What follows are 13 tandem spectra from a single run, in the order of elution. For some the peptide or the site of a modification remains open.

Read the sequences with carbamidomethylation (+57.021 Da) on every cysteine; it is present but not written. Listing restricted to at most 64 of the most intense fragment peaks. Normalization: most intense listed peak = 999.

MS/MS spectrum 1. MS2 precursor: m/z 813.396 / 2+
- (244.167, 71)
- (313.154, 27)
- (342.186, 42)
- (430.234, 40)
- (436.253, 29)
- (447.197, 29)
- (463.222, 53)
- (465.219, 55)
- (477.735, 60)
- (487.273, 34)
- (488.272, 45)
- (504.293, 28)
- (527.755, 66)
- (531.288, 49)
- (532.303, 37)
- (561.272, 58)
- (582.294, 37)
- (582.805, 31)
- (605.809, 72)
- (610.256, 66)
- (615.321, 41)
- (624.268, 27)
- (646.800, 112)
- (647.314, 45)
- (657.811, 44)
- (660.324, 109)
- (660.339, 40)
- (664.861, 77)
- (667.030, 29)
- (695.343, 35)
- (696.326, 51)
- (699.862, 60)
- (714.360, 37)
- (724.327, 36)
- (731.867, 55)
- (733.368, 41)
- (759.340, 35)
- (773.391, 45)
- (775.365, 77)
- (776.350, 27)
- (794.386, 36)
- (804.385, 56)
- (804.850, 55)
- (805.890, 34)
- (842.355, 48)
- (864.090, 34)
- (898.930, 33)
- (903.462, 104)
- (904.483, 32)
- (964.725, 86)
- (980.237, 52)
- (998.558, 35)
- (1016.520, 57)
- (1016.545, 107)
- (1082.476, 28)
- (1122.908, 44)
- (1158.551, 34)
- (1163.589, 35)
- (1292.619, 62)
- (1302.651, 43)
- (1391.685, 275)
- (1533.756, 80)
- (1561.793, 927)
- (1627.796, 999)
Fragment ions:
1391.685  y11+
646.800  y10++
660.324  y5+
1016.545  y8+
903.462  y7+
775.365  y6+
610.256  b5+
1292.619  y10+
804.385  precursor-H2O++
731.867  y12++
463.222  b4+
531.288  y4+
582.294  y9++
1163.589  y9+
Best match: YAVEM[Oxidation]LKDQ[Deamidated]EQVR
Chance of being right: 0.90
Could also be: YAVEM[Oxidation]LKDQEQ[Deamidated]VR, probability 0.05
Formula: C69H112N18O25S

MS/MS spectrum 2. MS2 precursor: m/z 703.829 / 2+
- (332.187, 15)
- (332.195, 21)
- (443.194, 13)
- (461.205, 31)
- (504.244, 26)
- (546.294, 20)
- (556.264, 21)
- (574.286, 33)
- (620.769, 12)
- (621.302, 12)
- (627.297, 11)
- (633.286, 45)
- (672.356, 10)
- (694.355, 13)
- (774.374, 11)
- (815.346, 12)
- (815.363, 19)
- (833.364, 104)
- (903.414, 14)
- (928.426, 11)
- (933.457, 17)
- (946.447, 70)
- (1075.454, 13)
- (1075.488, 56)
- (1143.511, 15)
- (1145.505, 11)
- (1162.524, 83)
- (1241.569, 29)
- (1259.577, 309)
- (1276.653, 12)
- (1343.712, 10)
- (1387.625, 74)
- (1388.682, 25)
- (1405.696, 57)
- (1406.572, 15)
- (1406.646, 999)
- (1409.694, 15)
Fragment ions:
1406.646  precursor+
1259.577  y12+
833.364  y8+
1162.524  y11+
946.447  y9+
1075.488  y10+
633.286  y6+
574.286  b5+
461.205  b4+
1241.569  y12-H2O+
504.244  y5+
332.195  y3+
556.264  PSEIE internal
546.294  a5+
903.414  b8+
443.194  b4-H2O+
1075.454  b10+
815.346  y8-H2O+
774.374  b7+
627.297  PSEIEA internal
928.426  y9-H2O+
1145.505  y11-NH3+
Best match: FPSEIEAEGN[Deamidated]GQK
Chance of being right: 0.95
Formula: C60H91N15O24

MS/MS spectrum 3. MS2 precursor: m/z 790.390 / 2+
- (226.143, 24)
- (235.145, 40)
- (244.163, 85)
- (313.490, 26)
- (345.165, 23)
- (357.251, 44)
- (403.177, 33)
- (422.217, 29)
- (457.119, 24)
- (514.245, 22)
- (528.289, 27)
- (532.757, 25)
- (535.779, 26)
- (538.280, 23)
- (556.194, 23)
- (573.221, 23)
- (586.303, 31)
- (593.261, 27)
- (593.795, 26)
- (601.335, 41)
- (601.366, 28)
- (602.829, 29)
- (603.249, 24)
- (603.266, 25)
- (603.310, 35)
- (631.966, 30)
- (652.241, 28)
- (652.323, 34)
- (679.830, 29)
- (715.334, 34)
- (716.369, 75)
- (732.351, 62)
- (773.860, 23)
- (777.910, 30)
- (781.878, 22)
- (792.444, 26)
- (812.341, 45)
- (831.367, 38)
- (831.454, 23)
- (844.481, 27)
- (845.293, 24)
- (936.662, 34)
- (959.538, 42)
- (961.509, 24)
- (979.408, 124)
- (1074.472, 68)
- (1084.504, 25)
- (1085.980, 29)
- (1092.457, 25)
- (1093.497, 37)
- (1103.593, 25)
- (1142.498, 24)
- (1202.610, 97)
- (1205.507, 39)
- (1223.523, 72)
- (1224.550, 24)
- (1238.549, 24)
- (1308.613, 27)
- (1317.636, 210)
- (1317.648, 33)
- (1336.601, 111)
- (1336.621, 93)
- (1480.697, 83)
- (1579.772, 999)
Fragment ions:
1579.772  precursor+
1317.636  y11+
979.408  b8+
1336.601  b11+
1202.610  y10+
244.163  y2+
1480.697  y12+
1223.523  b10+
1074.472  b9-H2O+
732.351  y12-NH3++
357.251  y3+
959.538  y8+
235.145  a2+
1205.507  b10-H2O+
601.366  y5+
844.481  y7+
1308.613  a11+
535.779  y9-H2O++
603.266  b10-H2O++
603.249  b5-H2O+
781.878  precursor-NH3++
Best match: VYN[Deamidated]NEDKDIMIPK
Chance of being right: 0.98
Formula: C69H110N16O24S

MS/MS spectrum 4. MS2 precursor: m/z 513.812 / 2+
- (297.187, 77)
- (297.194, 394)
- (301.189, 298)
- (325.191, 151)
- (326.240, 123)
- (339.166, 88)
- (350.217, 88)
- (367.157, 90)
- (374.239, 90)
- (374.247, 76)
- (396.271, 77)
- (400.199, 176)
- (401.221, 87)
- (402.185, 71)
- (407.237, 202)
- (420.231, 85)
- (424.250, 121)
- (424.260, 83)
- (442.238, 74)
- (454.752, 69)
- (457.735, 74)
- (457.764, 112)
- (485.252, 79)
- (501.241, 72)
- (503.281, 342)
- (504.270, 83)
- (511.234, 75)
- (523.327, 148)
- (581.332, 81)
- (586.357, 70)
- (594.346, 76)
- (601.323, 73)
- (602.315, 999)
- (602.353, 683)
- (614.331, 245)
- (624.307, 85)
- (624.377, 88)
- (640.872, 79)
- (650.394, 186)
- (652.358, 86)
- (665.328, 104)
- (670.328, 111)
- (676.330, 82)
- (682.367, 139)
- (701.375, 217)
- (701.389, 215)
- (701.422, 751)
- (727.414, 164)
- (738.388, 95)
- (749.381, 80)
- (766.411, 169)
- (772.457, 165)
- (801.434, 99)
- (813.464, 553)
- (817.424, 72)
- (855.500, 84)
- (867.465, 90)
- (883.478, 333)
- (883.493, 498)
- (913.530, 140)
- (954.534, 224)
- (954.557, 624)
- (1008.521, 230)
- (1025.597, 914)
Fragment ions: none
Best match: none found

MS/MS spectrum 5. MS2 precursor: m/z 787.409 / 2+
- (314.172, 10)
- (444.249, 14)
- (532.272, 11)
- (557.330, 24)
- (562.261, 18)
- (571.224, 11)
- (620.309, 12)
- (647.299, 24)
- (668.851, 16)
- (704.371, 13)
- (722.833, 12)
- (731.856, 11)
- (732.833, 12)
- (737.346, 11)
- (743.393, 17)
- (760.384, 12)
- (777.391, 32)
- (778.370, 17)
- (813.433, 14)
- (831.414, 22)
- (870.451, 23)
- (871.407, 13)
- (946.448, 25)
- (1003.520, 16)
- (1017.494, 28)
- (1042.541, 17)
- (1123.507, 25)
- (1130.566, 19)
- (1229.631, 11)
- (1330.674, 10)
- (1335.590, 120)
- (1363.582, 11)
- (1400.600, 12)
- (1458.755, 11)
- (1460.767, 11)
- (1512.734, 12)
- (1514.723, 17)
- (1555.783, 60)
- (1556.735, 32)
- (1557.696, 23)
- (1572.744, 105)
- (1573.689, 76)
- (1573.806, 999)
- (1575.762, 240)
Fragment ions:
1573.806  precursor+
1017.494  y10+
946.448  y9+
647.299  y6+
557.330  b5+
831.414  y8+
1130.566  y11+
743.393  b7+
1042.541  b10+
444.249  b4+
760.384  y7+
532.272  y5+
1229.631  y12+
Best match: KSQ[Deamidated]VLADALDEANAK
Chance of being right: 0.65
Could also be: another sequence or form, probability 0.35

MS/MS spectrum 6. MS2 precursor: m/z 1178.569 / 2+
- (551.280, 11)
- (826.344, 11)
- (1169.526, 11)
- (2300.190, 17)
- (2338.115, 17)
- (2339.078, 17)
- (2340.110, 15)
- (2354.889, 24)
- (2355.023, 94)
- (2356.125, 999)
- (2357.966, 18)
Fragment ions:
2356.125  precursor+
826.344  y6+
551.280  y4+
Best match: HLVDEPQNLIKQ[Deamidated]NCDQFEK
Chance of being right: 0.15
Could also be: HLVDEPQ[Deamidated]NLIKQNCDQFEK, probability 0.15; HLVDEPQNLIKQN[Deamidated]CDQFEK, probability 0.15; HLVDEPQNLIKQNCDQFEK isolated at M+1, probability 0.10; another sequence or form, probability 0.45

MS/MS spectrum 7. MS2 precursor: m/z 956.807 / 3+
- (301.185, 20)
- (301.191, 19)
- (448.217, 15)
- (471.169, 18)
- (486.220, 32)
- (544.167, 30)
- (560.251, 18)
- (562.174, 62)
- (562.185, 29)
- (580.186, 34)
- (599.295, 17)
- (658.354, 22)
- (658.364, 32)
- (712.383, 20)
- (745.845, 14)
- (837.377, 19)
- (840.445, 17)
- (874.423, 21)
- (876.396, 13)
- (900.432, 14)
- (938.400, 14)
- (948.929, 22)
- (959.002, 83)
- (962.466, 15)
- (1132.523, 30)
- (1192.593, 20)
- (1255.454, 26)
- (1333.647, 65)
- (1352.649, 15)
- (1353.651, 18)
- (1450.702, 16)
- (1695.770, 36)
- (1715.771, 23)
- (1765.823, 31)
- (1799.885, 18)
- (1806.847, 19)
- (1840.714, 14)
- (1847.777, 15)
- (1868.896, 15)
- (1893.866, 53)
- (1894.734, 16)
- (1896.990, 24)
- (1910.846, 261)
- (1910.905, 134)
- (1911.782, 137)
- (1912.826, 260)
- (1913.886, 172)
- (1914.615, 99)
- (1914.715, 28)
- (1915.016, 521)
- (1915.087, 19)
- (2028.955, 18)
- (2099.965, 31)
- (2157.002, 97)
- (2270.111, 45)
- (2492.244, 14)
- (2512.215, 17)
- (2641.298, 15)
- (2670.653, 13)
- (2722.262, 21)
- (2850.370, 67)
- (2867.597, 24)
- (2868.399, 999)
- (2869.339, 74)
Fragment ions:
2868.399  precursor+
2157.002  y19+
2270.111  y20+
486.220  b4+
2099.965  y18+
1132.523  y9+
1715.771  y14+
2722.262  b24+
712.383  b6+
2028.955  y17+
2512.215  y22+
840.445  b8+
599.295  b5+
448.217  y7-NH3++
1352.649  b24-H2O++
2641.298  y23+
2492.244  b22+
Best match: INEELIGAQGKPQ[Deamidated]EIDGYYRTDETK
Chance of being right: 0.75
Could also be: another sequence or form, probability 0.25

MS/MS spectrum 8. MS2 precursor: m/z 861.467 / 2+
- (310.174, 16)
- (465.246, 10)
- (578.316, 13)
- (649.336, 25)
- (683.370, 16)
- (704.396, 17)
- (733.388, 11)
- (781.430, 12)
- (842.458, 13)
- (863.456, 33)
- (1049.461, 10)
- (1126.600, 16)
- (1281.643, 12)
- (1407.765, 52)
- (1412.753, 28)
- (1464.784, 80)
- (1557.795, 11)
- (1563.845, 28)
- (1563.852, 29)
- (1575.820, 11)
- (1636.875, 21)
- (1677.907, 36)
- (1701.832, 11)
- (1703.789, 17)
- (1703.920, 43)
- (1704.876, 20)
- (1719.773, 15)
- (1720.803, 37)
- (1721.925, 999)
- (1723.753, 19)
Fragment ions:
1721.925  precursor+
1464.784  y13+
1407.765  y12+
1563.852  y14+
1412.753  b14+
1126.600  y9+
310.174  y2+
1557.795  b15-H2O+
1575.820  b15+
465.246  b6-H2O+
Best match: GTVGPAIKDQAFNLYK
Chance of being right: 0.90
Formula: C79H124N20O23 | Termini: one end was not made by the enzyme

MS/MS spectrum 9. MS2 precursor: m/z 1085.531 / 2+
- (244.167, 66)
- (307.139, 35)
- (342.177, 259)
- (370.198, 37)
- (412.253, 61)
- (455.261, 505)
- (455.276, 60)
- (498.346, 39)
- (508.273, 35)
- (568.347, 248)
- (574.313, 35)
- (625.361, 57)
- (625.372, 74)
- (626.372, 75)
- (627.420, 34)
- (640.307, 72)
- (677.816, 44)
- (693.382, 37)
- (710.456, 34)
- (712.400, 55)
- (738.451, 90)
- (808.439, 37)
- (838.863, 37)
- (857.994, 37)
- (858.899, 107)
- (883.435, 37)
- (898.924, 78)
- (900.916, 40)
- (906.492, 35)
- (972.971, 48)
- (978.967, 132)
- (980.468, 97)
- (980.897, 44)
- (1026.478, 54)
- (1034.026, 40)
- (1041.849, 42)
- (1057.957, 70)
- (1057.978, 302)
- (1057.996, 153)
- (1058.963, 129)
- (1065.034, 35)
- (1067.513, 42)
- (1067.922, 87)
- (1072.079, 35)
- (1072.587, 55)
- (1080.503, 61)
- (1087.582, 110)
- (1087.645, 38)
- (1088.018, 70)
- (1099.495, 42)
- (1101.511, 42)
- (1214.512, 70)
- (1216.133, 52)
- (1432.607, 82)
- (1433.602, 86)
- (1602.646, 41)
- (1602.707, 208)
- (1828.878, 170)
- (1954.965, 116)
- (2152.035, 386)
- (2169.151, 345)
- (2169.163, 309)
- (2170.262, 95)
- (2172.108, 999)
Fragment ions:
455.261  b4+
342.177  b3+
568.347  b5+
1602.707  y14+
1828.878  y16+
978.967  y17++
738.451  b7+
1433.602  y12+ 13C
1432.607  y12+
640.307  y5+
1214.512  y10+
412.253  QIIG internal
625.361  b6+
1099.495  y9+
883.435  y7+
710.456  a7+
Best match: NVQIIGLSMDTDKN[Deamidated]SYTNR
Chance of being right: 0.95
Formula: C90H148N26O34S

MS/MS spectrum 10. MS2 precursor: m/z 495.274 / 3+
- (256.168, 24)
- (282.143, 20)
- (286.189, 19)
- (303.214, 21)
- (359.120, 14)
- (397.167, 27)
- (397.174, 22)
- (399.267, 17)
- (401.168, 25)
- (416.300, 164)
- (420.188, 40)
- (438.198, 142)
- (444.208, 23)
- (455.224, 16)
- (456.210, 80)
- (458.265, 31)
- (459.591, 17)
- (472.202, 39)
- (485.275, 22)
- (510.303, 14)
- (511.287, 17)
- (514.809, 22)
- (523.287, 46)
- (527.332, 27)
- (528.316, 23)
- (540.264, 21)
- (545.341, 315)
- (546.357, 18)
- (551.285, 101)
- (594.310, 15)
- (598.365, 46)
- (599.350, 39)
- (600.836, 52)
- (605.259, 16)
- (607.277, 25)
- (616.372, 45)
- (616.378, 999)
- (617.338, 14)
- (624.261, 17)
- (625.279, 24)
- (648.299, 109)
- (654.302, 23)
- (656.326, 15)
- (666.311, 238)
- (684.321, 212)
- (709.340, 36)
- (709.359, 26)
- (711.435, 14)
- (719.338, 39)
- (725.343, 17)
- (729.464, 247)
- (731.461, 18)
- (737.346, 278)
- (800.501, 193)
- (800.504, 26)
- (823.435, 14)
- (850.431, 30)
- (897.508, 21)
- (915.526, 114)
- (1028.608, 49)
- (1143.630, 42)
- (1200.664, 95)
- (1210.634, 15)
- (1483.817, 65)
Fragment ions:
616.378  y5+
545.341  y4+
737.346  b8-H2O+
729.464  y6+
666.311  b7-H2O+
684.321  b7+
800.501  y7+
416.300  y3+
438.198  b5-H2O+
915.526  y8+
551.285  b6-H2O+
1200.664  y11+
456.210  b5+
1483.817  precursor+
600.836  y11++
1028.608  y9+
598.365  y5-H2O+
1143.630  y10+
599.350  y5-NH3+
458.265  y8++
850.431  b9-H2O+
527.332  y4-H2O+
401.168  GDID internal
256.168  a3+
528.316  y4-NH3+
514.809  y9++
897.508  y8-H2O+
303.214  y2+
286.189  y2-NH3+
399.267  y3-NH3+
656.326  a7+
Best match: ST[Dehydrated]LGDIDALAELKR
Chance of being right: 0.45
Could also be: S[Dehydrated]TLGDIDALAELKR, probability 0.45

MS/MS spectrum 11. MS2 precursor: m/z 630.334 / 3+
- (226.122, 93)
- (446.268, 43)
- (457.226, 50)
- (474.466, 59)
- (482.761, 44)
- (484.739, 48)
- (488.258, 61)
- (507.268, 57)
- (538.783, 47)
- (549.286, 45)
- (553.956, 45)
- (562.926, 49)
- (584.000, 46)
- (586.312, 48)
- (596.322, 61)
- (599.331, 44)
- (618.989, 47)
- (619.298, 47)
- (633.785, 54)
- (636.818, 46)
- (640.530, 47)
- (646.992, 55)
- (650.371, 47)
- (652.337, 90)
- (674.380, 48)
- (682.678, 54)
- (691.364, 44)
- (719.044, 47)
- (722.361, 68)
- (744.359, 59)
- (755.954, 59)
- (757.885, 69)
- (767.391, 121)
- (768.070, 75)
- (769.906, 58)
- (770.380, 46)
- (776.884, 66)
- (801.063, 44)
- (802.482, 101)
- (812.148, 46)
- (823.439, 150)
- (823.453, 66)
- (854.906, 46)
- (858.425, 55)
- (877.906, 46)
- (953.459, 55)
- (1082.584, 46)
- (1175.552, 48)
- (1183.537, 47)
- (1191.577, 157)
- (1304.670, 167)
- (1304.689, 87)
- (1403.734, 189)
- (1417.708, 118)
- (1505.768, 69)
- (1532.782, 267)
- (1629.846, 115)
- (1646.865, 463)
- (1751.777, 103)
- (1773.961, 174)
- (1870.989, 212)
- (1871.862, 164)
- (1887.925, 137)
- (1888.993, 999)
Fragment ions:
1888.993  precursor+
1532.782  y12+
1403.734  y11+
1773.961  y14+
1304.670  y10+
1191.577  y9+
823.439  y13++
802.482  y6+
226.122  b2-H2O+
757.885  y12-H2O++
722.361  b12++
769.906  b13-H2O++
457.226  EVLN[Deamidated] internal
674.380  y5+
538.783  y8++
770.380  b13-NH3++
446.268  y3+
Best match: DKLEVLN[Deamidated]NCKLDLWK
Chance of being right: 0.95
Formula: C84H137N21O26S

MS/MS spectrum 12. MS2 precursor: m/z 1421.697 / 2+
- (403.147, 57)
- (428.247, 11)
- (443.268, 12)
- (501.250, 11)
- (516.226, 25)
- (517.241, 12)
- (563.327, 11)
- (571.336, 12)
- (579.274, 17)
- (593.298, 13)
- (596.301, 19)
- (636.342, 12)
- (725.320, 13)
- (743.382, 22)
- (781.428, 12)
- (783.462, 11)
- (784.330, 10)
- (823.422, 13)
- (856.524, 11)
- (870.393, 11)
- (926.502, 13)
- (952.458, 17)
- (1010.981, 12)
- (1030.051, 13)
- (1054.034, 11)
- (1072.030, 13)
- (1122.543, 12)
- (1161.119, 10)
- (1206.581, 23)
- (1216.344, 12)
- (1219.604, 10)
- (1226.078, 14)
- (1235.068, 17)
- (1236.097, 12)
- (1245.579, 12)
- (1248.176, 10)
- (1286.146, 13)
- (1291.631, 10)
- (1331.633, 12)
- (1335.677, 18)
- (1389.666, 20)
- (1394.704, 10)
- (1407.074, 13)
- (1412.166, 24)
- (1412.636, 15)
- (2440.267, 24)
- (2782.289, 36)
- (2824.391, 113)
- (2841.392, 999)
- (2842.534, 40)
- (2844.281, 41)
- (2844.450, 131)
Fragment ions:
1206.581  y22++
596.301  y5+
579.274  y5-NH3+
1235.068  y23++
952.458  y8+
1226.078  y23-H2O++
823.422  y7+
1122.543  b11+
1291.631  y24++
Best match: LFLGSSTGN[Deamidated]MLVDNPETLENIFSNTK
Chance of being right: 0.75
Could also be: another sequence or form, probability 0.25

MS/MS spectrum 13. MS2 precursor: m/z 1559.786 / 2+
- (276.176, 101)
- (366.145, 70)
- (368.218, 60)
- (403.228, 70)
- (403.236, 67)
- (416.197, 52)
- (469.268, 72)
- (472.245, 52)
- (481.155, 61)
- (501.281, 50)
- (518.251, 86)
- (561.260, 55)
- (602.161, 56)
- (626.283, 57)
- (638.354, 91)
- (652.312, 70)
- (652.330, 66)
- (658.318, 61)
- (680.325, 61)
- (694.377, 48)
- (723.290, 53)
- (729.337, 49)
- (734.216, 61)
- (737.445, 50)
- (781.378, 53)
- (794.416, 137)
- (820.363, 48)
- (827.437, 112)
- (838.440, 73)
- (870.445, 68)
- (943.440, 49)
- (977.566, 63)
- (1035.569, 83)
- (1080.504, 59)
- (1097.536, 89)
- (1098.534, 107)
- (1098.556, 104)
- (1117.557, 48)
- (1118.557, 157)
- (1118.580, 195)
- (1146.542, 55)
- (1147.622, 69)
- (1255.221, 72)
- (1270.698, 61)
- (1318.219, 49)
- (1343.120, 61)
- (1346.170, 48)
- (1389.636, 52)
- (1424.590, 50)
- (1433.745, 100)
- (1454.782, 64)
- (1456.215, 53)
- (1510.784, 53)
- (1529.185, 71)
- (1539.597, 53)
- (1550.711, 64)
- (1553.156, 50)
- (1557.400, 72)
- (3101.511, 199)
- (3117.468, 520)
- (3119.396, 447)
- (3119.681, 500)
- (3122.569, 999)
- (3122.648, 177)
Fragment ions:
1118.580  y11+
1098.534  b11+ 13C
1433.745  y14+
1097.536  b11+
403.228  y5+
652.312  b7+
680.325  y7+
1080.504  b11-NH3+
781.378  b8-H2O+
Best match: AGFYGGVFANIPVASSFSVQ[Deamidated]PEVLYNGAGAK
Chance of being right: 0.45
Could also be: AGFYGGVFANIPVASSFSVQPEVLYNGAGAK isolated at M+1, probability 0.10; another sequence or form, probability 0.45

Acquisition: The sample analysed here came from Chryseobacterium nematophagum. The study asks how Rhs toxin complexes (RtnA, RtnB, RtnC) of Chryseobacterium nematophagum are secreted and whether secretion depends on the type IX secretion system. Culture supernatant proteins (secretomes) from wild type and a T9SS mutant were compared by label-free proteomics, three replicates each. Sample details: material: culture supernatant (secreted proteins); time: overnight culture; extract: TCA precipitation. Enzymatic digestion was performed using trypsin. MS instrument: timsTOF HT.